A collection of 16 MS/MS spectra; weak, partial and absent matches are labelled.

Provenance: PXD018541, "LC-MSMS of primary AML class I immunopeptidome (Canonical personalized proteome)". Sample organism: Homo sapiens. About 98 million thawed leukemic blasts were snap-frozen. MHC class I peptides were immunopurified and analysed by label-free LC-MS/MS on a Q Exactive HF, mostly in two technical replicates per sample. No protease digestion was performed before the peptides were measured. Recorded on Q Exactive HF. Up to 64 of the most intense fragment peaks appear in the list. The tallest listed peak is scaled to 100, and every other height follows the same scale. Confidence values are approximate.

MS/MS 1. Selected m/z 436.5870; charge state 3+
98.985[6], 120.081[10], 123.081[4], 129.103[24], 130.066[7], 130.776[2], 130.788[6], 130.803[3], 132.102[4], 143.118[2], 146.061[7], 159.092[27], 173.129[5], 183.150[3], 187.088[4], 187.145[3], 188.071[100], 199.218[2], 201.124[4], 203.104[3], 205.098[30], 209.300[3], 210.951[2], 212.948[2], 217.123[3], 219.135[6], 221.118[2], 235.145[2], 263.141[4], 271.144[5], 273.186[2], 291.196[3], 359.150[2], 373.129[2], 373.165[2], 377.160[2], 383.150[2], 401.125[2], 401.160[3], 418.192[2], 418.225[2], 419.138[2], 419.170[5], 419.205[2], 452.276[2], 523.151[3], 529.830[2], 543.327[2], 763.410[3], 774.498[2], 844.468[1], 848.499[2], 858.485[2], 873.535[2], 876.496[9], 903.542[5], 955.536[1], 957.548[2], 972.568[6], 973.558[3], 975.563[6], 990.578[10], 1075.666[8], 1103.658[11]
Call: KVKRYVESLW (90%)
Formula: C62H98N16O15
Bond coverage: 4 of 9
Order not fixed by the main ion series: K1-V6
Assignments: 205.098 -> y1, 159.092 -> Imm-W, 1103.658 -> b9, 990.578 -> b8, 1075.666 -> a9, 972.568 -> b8-18, 903.542 -> b7, 187.088 -> y1-18, 973.558 -> b8-17, 543.327 -> b9-18(2+), 452.276 -> b7(2+), 774.498 -> b6

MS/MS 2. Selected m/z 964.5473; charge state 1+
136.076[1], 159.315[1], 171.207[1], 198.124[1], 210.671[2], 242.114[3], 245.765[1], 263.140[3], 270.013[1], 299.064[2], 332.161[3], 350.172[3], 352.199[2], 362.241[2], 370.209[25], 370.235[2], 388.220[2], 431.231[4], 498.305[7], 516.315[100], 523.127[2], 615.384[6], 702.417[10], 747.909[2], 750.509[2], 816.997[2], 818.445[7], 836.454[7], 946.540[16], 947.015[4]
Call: YVSVPGSKK (99%)
Formula: C44H73N11O13
Bond coverage: 5 of 8
Order not fixed by the main ion series: Y1-V2, P5-G6, S7-K8
Assignments: 516.315 -> y5, 370.209 -> int(PGSK), 946.540 -> precursor-18, 702.417 -> y7, 498.305 -> y5-18, 818.445 -> b8, 615.384 -> y6, 431.231 -> b4-18, 350.172 -> b3, 263.140 -> b2, 242.114 -> int(PGS), 362.241 -> y3, 136.076 -> Imm-Y

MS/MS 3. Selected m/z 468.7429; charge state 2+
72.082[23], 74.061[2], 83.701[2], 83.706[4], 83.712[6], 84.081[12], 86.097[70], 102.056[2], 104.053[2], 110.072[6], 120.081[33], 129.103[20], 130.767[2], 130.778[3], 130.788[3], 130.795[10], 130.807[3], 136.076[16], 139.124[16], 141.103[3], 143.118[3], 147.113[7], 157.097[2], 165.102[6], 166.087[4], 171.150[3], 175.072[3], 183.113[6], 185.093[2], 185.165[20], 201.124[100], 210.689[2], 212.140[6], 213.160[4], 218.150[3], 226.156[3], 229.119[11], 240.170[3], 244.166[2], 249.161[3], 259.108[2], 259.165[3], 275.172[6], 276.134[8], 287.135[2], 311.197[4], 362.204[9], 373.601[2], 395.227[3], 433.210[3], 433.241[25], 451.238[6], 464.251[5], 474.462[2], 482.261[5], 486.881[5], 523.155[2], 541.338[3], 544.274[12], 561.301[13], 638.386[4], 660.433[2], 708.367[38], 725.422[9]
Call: DIFQASGAK (99%)
Formula: C41H65N11O14
Bond coverage: 7 of 8
Order not fixed by the main ion series: D1-I2
Assignments: 201.124 -> a2, 86.097 -> Imm-L/I, 708.367 -> y7, 120.081 -> Imm-F, 433.241 -> y5, 129.103 -> y1-18, 561.301 -> y6, 544.274 -> y6-17, 84.081 -> Imm-K-17, 229.119 -> b2, 362.204 -> y4, 276.134 -> int(FQ), 147.113 -> y1, 275.172 -> y3, 218.150 -> y2, 287.135 -> int(QAS)

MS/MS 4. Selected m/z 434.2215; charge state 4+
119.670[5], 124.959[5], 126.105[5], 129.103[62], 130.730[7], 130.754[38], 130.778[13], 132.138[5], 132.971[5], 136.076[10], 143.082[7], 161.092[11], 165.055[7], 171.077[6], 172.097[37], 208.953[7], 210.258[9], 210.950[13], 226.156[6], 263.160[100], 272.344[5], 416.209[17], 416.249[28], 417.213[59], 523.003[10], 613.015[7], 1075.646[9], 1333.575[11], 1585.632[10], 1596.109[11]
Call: KKEEEQKWKWWE (60%)
Assignments: 129.103 -> b2(2+)

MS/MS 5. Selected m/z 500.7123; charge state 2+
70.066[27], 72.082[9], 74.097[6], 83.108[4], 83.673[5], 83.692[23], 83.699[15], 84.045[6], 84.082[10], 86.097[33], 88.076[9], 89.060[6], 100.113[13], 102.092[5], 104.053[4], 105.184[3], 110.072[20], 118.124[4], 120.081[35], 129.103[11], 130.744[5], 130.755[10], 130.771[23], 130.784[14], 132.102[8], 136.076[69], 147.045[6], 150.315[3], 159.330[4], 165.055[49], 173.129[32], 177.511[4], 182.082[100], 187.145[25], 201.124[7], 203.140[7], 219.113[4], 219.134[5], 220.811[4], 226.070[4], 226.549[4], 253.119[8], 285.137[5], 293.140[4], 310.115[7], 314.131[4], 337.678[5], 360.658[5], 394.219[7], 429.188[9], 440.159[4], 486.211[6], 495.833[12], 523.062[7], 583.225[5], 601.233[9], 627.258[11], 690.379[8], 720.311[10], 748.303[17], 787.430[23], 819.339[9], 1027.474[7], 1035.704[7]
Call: GSFHGDFAY (99%)
Formula: C47H57N11O14
Bond coverage: 5 of 8
Order not fixed by the main ion series: G1-H4
Assignments: 182.082 -> y1, 136.076 -> Imm-Y, 120.081 -> Imm-F, 110.072 -> Imm-H, 748.303 -> b7, 720.311 -> a7, 819.339 -> b8, 601.233 -> b6, 429.188 -> b4, 253.119 -> y2, 310.115 -> int(HGD), 486.211 -> b5, 583.225 -> b6-18

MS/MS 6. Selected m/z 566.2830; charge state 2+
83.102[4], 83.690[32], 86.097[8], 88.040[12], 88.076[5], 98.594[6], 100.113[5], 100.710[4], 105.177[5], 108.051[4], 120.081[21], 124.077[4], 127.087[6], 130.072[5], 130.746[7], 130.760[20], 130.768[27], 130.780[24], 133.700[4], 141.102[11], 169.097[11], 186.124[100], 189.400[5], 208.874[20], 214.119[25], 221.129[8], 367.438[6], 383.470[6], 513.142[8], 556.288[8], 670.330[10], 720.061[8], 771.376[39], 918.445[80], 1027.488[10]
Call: NVFTNAFRY (99%)
Formula: C53H74N14O14
Bond coverage: 4 of 8
Order not fixed by the main ion series: N1-V2, A6-Y9
Assignments: 186.124 -> a2, 918.445 -> y7, 771.376 -> y6, 214.119 -> b2, 120.081 -> Imm-F, 670.330 -> y5, 556.288 -> y4

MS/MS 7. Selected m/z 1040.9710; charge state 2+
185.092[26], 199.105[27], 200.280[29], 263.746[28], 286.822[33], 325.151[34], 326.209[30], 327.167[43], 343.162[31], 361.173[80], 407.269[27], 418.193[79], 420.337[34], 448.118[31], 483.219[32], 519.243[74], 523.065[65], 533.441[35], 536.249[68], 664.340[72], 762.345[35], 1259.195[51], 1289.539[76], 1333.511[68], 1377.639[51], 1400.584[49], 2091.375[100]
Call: [-17.0265]-QVSTHKQSESSHGWTGPSTG (90%)
Formula: C87H129N27O33
Bond coverage: 7 of 19
Order not fixed by the main ion series: Q1-H5, S8-H12, G13-W14, P17-G20
Assignments: 361.173 -> y4, 418.193 -> y5, 1289.539 -> y13, 519.243 -> y6, 664.340 -> b6, 536.249 -> b5, 1400.584 -> y14-17, 762.345 -> y8, 343.162 -> y4-18, 185.092 -> int(PS)

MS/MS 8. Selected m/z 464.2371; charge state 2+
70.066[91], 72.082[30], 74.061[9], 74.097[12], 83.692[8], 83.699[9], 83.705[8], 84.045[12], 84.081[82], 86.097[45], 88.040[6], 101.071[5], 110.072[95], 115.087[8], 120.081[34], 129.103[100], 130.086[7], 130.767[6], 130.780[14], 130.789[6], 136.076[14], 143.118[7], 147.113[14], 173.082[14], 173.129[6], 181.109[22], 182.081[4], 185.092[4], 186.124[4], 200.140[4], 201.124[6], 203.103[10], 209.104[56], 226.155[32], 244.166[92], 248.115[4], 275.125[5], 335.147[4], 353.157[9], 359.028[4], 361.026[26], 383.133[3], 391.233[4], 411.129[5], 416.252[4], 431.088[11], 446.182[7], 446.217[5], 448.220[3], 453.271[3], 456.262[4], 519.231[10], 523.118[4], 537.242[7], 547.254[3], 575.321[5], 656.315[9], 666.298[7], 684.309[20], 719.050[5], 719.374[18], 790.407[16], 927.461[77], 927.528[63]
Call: HAGSPSFPK (99%)
Formula: C42H62N12O12
Bond coverage: 6 of 8
Order not fixed by the main ion series: G3-S4, P5-S6
Assignments: 129.103 -> y1-18, 110.072 -> Imm-H, 244.166 -> y2, 70.066 -> Imm-P, 84.081 -> Imm-K-17, 209.104 -> b2, 120.081 -> Imm-F, 226.155 -> y2-18, 181.109 -> a2, 684.309 -> b7, 719.374 -> y7, 790.407 -> y8, 147.113 -> y1, 519.231 -> b6-18, 353.157 -> b4, 656.315 -> a7, 666.298 -> b7-18, 537.242 -> b6, 130.086 -> y1-17, 575.321 -> y5, 391.233 -> y3, 335.147 -> b4-18, 248.115 -> b3-18, 185.092 -> int(SP)

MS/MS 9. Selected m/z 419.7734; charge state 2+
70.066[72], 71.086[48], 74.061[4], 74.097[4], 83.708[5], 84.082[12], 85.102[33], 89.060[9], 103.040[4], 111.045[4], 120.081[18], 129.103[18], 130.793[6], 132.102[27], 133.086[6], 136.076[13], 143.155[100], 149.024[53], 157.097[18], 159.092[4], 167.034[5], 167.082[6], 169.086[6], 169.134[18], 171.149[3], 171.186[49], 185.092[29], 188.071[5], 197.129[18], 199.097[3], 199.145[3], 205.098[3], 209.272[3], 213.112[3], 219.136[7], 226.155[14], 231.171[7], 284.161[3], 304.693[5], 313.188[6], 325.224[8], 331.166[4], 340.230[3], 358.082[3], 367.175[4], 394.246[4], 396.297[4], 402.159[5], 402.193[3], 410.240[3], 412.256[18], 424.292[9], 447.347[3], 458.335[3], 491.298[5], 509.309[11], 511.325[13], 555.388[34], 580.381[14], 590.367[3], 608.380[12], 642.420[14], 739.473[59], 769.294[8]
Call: VPSPKVVL (99%)
Formula: C40H71N9O10
Bond coverage: 7 of 7
Order not fixed by the main ion series: none
Assignments: 70.066 -> Imm-P, 739.473 -> y7, 555.388 -> y5, 132.102 -> y1, 412.256 -> int(SPKV), 169.134 -> a2, 197.129 -> b2, 580.381 -> a6, 642.420 -> y6, 84.082 -> Imm-K-17, 608.380 -> b6, 509.309 -> b5, 424.292 -> int(PKVV), 325.224 -> int(PKV), 231.171 -> y2, 313.188 -> int(SPK), 304.693 -> b6(2+), 491.298 -> b5-18, 410.240 -> int(PSPK), 590.367 -> b6-18, 458.335 -> y4, 284.161 -> b3

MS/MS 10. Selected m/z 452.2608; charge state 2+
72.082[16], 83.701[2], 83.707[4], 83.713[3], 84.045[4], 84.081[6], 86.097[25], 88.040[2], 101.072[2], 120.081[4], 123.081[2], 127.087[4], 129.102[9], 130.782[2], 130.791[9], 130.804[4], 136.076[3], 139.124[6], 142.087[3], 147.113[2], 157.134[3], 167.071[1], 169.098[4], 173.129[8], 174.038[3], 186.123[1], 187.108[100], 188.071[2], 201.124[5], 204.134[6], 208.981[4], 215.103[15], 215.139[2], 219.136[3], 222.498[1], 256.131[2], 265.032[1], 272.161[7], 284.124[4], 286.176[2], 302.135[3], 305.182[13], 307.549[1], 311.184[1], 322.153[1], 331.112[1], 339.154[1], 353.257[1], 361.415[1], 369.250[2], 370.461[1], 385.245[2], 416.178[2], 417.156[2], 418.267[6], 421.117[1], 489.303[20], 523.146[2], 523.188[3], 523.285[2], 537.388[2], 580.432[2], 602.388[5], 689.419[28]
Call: DVSIALTGK (99%)
Formula: C39H70N10O14
Bond coverage: 7 of 8
Order not fixed by the main ion series: D1-V2
Assignments: 187.108 -> a2, 689.419 -> y7, 86.097 -> Imm-L/I, 489.303 -> y5, 72.082 -> Imm-V, 215.103 -> b2, 305.182 -> y3, 129.102 -> y1-18, 272.161 -> int(SIA), 204.134 -> y2, 84.081 -> Imm-K-17, 418.267 -> y4, 602.388 -> y6, 201.124 -> y4-17(2+), 284.124 -> b3-18, 302.135 -> b3, 88.040 -> a1, 286.176 -> int(ALT), 385.245 -> int(SIAL), 147.113 -> y1, 215.139 -> int(LT), 186.123 -> y2-18

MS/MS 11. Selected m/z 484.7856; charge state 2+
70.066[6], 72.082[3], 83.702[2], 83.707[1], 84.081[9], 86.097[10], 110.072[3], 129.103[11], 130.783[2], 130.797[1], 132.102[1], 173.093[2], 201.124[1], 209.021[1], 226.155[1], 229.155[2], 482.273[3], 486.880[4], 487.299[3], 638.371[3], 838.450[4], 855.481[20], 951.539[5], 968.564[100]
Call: LPRDRQAL (98%)
Formula: C41H73N15O12
Bond coverage: 4 of 7
Order not fixed by the main ion series: P2-D4, Q6-A7
Assignments: 968.564 -> precursor, 855.481 -> y7, 86.097 -> Imm-L/I, 70.066 -> Imm-P, 838.450 -> y7-17, 482.273 -> b4, 487.299 -> y4, 638.371 -> b5, 132.102 -> y1

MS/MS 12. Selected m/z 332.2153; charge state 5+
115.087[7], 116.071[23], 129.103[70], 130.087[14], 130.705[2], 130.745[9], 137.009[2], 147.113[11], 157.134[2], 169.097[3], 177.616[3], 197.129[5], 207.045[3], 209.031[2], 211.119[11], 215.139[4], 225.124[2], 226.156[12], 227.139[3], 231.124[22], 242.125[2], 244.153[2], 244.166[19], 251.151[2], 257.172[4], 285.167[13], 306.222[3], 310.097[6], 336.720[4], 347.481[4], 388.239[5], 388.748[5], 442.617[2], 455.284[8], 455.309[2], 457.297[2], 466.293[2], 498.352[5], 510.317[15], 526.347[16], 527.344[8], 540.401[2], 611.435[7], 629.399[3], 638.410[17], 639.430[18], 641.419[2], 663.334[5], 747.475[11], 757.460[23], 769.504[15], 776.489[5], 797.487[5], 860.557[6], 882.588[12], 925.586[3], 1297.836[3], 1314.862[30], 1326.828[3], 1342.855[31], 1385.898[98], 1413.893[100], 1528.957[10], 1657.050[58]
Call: ARGPKKHLKRVAAPK (99%)
Formula: C74H133N27O16
Bond coverage: 8 of 14
Order not fixed by the main ion series: A1-G3, P4-K5, K9-A12
Assignments: 1413.893 -> b13, 1385.898 -> a13, 129.103 -> y1-18, 1657.050 -> precursor, 1342.855 -> b12, 1314.862 -> a12, 757.460 -> b7-18, 244.166 -> y2, 638.410 -> b6, 510.317 -> b5, 769.504 -> y7, 130.087 -> y1-17, 285.167 -> b3, 882.588 -> y8, 226.156 -> y2-18, 147.113 -> y1, 211.119 -> b2-17, 388.239 -> b7(2+), 257.172 -> y7(3+), 227.139 -> y2-17, 455.309 -> int(KRVA)

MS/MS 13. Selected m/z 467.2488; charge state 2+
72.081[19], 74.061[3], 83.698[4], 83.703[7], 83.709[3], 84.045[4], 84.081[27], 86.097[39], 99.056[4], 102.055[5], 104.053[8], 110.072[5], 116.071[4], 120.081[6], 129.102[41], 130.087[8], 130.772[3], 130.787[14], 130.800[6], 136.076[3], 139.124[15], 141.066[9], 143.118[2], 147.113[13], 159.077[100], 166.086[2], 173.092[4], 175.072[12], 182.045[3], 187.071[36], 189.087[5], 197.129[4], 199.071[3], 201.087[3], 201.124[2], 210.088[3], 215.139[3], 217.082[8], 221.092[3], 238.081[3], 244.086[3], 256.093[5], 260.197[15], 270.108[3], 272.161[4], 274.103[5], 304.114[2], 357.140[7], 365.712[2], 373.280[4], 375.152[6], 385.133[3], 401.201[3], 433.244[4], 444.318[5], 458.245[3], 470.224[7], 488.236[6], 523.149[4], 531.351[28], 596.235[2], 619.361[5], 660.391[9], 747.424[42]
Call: DASESALLK (99%)
Formula: C39H68N10O16
Bond coverage: 7 of 8
Order not fixed by the main ion series: D1-A2
Assignments: 159.077 -> a2, 747.424 -> y7, 129.102 -> y1-18, 86.097 -> Imm-L/I, 187.071 -> b2, 531.351 -> y5, 84.081 -> Imm-K-17, 260.197 -> y2, 147.113 -> y1, 660.391 -> y6, 130.087 -> y1-17, 217.082 -> int(SE), 375.152 -> int(ASES), 274.103 -> b3, 444.318 -> y4, 189.087 -> int(SE-28), 256.093 -> b3-18, 102.055 -> Imm-E, 373.280 -> y3, 272.161 -> int(SAL), 84.045 -> Imm-E-18, 199.071 -> int(SE-18), 458.245 -> precursor-18(2+), 385.133 -> b4-18, 401.201 -> int(ESAL), 304.114 -> int(SES)

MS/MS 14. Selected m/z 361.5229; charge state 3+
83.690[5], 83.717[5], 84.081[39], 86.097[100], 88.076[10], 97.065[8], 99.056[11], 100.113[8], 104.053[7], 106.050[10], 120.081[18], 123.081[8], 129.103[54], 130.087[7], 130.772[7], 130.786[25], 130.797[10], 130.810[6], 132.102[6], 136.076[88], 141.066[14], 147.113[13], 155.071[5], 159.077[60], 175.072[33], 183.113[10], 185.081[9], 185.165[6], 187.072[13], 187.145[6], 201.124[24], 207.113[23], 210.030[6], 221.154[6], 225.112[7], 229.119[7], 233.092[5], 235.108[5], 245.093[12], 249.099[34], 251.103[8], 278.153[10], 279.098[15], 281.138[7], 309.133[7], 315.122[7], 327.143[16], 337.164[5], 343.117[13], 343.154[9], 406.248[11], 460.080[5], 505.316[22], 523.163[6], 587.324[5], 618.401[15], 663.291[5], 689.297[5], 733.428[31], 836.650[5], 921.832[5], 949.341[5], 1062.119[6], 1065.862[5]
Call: DAYDIVKMK (99%)
Formula: C48H79N11O15S
Bond coverage: 7 of 8
Order not fixed by the main ion series: D1-A2
Assignments: 86.097 -> Imm-L/I, 136.076 -> Imm-Y, 159.077 -> a2, 129.103 -> y1-18, 84.081 -> Imm-K-17, 733.428 -> y6, 505.316 -> y4, 618.401 -> y5, 187.072 -> b2, 147.113 -> y1, 406.248 -> y3, 278.153 -> y2, 130.087 -> y1-17, 104.053 -> Imm-M

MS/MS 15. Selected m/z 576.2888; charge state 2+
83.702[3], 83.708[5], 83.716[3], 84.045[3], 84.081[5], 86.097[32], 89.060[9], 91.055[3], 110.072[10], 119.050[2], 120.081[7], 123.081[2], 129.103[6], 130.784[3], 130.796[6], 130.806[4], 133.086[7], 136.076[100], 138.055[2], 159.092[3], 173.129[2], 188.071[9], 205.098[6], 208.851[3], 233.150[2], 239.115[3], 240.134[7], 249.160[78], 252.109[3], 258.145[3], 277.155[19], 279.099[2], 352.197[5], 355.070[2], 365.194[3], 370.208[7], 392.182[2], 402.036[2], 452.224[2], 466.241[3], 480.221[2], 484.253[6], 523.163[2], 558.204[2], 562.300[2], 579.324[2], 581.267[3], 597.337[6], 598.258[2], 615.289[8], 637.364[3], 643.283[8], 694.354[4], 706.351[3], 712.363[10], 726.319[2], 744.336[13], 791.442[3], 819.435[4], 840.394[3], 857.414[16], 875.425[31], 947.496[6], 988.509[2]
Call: YLYDLNHTL (99%)
Formula: C54H78N12O16
Bond coverage: 7 of 8
Order not fixed by the main ion series: T8-L9
Assignments: 136.076 -> Imm-Y, 249.160 -> a2, 86.097 -> Imm-L/I, 875.425 -> y7, 277.155 -> b2, 857.414 -> y7-18, 712.363 -> y6, 110.072 -> Imm-H, 370.208 -> y3, 597.337 -> y5, 484.253 -> y4, 352.197 -> y3-18, 694.354 -> y6-18, 252.109 -> int(NH), 466.241 -> y4-18, 365.194 -> int(LNH), 239.115 -> int(HT), 392.182 -> int(LYD), 988.509 -> y8, 233.150 -> y2, 279.099 -> int(YD), 579.324 -> y5-18, 480.221 -> int(DLNH)

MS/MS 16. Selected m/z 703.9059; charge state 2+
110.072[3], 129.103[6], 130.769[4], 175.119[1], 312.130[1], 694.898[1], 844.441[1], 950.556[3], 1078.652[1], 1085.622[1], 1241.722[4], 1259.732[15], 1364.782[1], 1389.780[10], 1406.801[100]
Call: SSHKTFRIKRF (90%)
Formula: C64H103N21O15
Bond coverage: 4 of 10
Order not fixed by the main ion series: S1-H3, K4-R7, I8-K9
Assignments: 1406.801 -> precursor, 1241.722 -> b10, 110.072 -> Imm-H, 950.556 -> y7-17, 1078.652 -> y8-17, 1085.622 -> b9, 844.441 -> b7, 694.898 -> precursor-18(2+), 312.130 -> b3